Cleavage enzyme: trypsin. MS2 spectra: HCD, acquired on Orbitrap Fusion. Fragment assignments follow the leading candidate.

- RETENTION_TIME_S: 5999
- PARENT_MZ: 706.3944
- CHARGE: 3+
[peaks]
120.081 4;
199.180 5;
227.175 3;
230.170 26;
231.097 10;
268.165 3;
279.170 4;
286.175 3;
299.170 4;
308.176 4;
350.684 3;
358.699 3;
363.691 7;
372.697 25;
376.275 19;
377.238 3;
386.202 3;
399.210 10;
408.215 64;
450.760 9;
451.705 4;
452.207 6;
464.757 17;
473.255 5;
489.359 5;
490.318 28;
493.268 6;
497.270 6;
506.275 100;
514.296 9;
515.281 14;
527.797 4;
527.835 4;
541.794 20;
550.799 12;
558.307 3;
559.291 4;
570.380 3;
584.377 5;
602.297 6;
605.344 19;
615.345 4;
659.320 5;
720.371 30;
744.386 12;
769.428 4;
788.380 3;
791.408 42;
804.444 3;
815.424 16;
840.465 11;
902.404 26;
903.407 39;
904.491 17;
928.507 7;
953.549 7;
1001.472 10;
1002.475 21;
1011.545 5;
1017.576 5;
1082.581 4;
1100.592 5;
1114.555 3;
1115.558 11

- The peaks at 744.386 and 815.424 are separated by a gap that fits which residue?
  The gap amounts to 71.038; the matching residue is alanine (A) at residue mass 71.037.

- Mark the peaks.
  376.28 y1 | 490.32 y2 | 605.34 y3 | 720.37 y4 | 791.41 y5 | 904.49 y6 | 1017.58 y7 | 377.24 b1 | 514.30 b2 | 615.35 b3 | 308.18 b3^2 | 744.39 b4 | 372.70 b4^2 | 815.42 b5 | 408.22 b5^2 | 928.51 b6 | 464.76 b6^2 | 515.28 b7^2 | 1100.59 b8 | 550.80 b8^2 | 299.17 b3-18^2 | 363.69 b4-18^2 | 399.21 b5-18^2 | 1011.55 b7-18 | 506.28 b7-18^2 | 1082.58 b8-18 | 541.79 b8-18^2 | 199.18 LL-28 internal | 227.18 LL internal | 231.10 TE internal | 268.17 ALT-18 internal | 286.18 ALT internal | 120.08 imm(F) | 230.17 tag ion

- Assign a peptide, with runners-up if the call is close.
  [TMT6plex]-FHTEALTALLADDNK[TMT6plex]
Conf.: 99%
Also possible: -